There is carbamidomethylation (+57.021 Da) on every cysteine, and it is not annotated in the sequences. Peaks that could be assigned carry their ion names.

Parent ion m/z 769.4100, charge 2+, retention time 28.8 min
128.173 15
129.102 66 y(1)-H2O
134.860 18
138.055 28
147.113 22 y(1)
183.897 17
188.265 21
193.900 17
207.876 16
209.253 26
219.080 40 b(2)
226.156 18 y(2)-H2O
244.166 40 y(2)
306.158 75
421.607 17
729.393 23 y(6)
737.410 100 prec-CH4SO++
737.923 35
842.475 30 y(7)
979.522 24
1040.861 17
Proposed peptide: AM[Oxidation]INLHIQKDNPK
Confidence: 99%
Mods: oxidation on M2
Theoretical neutral mass: 1536.8082 Da
Mass error: -1.8 ppm
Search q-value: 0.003
Protein: CDGSH iron-sulfur domain-containing protein 1 (CISD1, Q9NZ45)
Position in protein: 43-55
Protein's organism: Homo sapiens
Precursor neutral mass: 1536.805 Da

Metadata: Organism(s): Homo sapiens. Sample details: run type: fraction series; material: kidney cortex biopsy, pooled; fraction: gel slice 23. Proteins were proteolysed with trypsin. MS instrument: Q Exactive HF.